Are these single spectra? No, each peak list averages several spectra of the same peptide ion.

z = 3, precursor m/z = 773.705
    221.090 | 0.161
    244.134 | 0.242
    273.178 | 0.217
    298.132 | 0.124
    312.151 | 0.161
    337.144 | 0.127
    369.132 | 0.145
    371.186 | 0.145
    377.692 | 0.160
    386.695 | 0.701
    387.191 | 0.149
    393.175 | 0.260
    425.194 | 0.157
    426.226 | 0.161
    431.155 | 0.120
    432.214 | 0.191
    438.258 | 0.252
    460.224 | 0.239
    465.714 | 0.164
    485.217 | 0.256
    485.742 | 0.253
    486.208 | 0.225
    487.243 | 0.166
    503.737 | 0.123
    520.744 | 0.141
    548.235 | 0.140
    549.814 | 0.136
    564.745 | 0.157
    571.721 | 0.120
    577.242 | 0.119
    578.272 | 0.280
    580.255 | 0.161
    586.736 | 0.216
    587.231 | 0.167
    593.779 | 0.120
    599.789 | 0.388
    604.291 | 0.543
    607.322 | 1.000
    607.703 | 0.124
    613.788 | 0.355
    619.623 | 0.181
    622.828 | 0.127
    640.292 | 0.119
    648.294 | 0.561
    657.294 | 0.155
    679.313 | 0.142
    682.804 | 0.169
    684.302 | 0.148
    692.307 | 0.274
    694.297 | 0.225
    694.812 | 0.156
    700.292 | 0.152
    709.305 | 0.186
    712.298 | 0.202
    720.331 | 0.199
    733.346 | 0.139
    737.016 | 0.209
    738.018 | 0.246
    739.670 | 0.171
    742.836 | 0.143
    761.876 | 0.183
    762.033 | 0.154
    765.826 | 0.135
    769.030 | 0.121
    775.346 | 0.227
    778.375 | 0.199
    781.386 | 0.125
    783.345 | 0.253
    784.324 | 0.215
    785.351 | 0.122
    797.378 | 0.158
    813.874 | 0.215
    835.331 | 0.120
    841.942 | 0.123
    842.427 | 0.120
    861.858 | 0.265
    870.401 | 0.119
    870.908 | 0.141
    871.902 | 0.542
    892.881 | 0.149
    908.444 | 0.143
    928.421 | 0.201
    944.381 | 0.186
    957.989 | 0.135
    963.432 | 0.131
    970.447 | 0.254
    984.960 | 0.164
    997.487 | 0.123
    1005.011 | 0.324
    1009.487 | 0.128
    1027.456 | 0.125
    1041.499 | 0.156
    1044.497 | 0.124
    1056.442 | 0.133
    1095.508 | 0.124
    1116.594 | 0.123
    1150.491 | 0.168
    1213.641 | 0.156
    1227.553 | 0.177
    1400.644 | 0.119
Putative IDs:
  GYHQPTTIAADASSFPAPSSSAR	0.99
Formula: C100H151N29O35
Calculated monoisotopic mass: 2318.0927 Da
Backbone bonds with an ion: 11 of 22
Residues the ladder does not order: G1-Y2, H3-Q4, P5-T6, I8-A10, P16-A17, P18-R23
Annotation: 386.695 is y8(2+) | 648.294 is b13-18(2+) | 604.291 is y6 | 613.788 is b12(2+) | 578.272 is b11(2+) | 692.307 is b14-17(2+) | 393.175 is b7(2+) | 460.224 is y9(2+) | 486.208 is b4 | 813.874 is b16-18(2+) | 984.960 is b20-18(2+) | 221.090 is b2 | 377.692 is y8-18(2+) | 1041.499 is y21-17(2+) | 657.294 is b13(2+) | 387.191 is y8(2+)+i | 684.302 is b6 | 371.186 is int. IAAD | 908.444 is y19-18(2+) | 520.744 is b10(2+) | 765.826 is b15-17(2+) | 503.737 is y10(2+) | 785.351 is b7 | 640.292 is y13(2+) | 1400.644 is b14

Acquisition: Taxon: Zea mays. Tandem mass spectra were obtained by CID.